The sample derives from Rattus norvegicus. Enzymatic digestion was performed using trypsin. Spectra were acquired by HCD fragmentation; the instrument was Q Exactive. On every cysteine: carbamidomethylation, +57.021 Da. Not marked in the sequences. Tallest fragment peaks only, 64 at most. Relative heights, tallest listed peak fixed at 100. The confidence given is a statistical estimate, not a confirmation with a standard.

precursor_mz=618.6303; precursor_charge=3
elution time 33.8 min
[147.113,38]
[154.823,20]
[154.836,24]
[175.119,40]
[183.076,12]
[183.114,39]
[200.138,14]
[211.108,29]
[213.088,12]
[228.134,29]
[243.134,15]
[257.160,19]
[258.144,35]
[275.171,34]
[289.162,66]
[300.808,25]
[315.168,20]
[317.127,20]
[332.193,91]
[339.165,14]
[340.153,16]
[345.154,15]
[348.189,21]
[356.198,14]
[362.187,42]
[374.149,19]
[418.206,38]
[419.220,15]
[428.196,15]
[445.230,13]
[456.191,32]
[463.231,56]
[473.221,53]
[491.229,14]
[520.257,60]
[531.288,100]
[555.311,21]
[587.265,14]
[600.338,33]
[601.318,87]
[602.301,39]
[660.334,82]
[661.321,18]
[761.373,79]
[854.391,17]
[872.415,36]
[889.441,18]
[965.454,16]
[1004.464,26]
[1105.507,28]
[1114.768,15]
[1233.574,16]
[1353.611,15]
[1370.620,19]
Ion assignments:
mz,ion
175.12,y1
200.14,a2
211.11,b2-NH3
228.13,b2
243.13,int EL
289.16,y2
339.17,b3-NH3
356.20,b3
418.21,y3
445.23,y7^2+
531.29,y4
660.33,y5
761.37,y6
872.42,y7-NH3
889.44,y7
965.45,b8
1004.46,y8
1105.51,y9
1233.57,y10
1353.61,y11-NH3
1370.62,y11
Likeliest peptide: LNQQHQTDQTELENR (0.99)
Mods: none
Theoretical neutral mass: 1852.8664 Da
Intensity explained: 42%
Bonds covered: 13 of 14
Protein's organism: Rattus norvegicus
Neutral mass: 1852.869 Da
Order taken from the database: L1-N2